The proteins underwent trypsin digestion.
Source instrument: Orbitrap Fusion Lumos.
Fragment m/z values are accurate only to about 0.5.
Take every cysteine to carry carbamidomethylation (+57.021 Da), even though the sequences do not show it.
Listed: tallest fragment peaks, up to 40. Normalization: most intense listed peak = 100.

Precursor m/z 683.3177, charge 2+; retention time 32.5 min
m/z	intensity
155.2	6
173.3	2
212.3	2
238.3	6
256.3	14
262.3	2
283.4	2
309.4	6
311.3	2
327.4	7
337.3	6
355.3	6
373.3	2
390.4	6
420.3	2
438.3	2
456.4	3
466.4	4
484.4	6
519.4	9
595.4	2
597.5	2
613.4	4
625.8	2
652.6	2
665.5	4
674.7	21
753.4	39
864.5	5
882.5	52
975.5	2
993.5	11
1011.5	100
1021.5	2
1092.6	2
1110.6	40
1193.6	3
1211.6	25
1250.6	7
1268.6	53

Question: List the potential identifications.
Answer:
1. PGTVEEAYEQSR (confidence 99%)

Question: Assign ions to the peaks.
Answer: b(2) = 155.2, b(3)-H2O = 238.3, b(3) = 256.3, y(2) = 262.3, a(4) = 327.4, b(4)-H2O = 337.3, b(4) = 355.3, y(3)-NH3 = 373.3, y(3) = 390.4, a(5) = 456.4, b(5)-H2O = 466.4, b(5) = 484.4, y(4) = 519.4, b(6)-H2O = 595.4, b(6) = 613.4, y(5)-NH3 = 665.5, p-H2O^2+ = 674.7, y(6) = 753.4, y(7)-H2O = 864.5, y(7) = 882.5, y(8)-H2O = 993.5, y(8) = 1011.5, y(9)-H2O = 1092.6, y(9) = 1110.6, y(10)-H2O = 1193.6, y(10) = 1211.6, y(11)-H2O = 1250.6, y(11) = 1268.6